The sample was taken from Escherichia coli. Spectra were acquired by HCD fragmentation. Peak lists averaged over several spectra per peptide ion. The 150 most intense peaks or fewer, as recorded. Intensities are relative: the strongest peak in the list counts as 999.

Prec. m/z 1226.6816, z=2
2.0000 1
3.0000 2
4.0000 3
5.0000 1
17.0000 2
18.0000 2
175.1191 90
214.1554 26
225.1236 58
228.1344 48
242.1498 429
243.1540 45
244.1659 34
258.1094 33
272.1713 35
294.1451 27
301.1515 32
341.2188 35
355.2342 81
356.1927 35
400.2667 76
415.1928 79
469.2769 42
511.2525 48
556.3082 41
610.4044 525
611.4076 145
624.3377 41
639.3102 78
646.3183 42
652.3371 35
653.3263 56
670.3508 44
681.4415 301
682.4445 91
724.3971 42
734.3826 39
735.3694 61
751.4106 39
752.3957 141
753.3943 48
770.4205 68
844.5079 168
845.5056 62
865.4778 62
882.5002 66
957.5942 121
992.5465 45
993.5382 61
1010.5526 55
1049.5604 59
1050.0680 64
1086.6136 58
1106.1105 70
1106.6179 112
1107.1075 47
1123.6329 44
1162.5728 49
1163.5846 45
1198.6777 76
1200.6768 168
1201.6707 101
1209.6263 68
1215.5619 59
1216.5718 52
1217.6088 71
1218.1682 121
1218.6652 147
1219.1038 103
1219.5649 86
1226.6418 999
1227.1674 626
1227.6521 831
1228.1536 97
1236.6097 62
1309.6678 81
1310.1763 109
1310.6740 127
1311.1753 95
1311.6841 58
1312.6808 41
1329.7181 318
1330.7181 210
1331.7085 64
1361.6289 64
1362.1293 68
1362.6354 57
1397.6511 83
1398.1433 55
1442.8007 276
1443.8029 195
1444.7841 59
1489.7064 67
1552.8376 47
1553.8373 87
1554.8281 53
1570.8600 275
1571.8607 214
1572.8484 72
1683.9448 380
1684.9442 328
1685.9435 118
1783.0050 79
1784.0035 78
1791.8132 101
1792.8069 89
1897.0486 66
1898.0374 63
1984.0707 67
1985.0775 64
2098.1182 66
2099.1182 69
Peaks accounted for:
244.1659	y2
400.2667	y3
610.4044	y5
681.4415	y6
844.5079	y7
957.5942	y8
1200.6768	y10
1329.7181	y11
1442.8007	y12
1570.8600	y13
1683.9448	y14
1783.0050	y15
1897.0486	y16
1984.0707	y17
992.5465	y17++
2098.1182	y18
1049.5604	y18++
1106.1105	y19++
242.1498	b2
355.2342	b3
469.2769	b4
556.3082	b5
670.3508	b6
882.5002	b8
1010.5526	b9
1552.8376	y13-H2O
1553.8373	y13-NH3
225.1236	b2-NH3
652.3371	b6-H2O
653.3263	b6-NH3
751.4106	b7-H2O
752.3957	b7-NH3
865.4778	b8-NH3
993.5382	b9-NH3
1106.6179	b10-NH3
214.1554	a2
1218.1682	p-NH3++
228.1344	internal-IN
301.1515	internal-SNV
341.2188	internal-VLQ
356.1927	internal-QIN
415.1928	internal-NSNV
243.1540	b2 M+1
611.4076	y5 M+1
682.4445	y6 M+1
753.3943	b7-NH3 M+1
845.5056	y7 M+1
1050.0680	y18++ M+1
1201.6707	y10 M+1
1218.6652	p-NH3++ M+1
1330.7181	y11 M+1
1331.7085	y11 M+2
1443.8029	y12 M+1
1444.7841	y12 M+2
1554.8281	y13-NH3 M+1
1571.8607	y13 M+1
1572.8484	y13 M+2
1684.9442	y14 M+1
1685.9435	y14 M+2
1784.0035	y15 M+1
1898.0374	y16 M+1
1985.0775	y17 M+1
2099.1182	y18 M+1
First choice: LQINSNVLQIENELYAPIRPK - very high
Modified residues: none
Protein: Glutamate--cysteine ligase (gshA, P0A6W9)
Species: Escherichia coli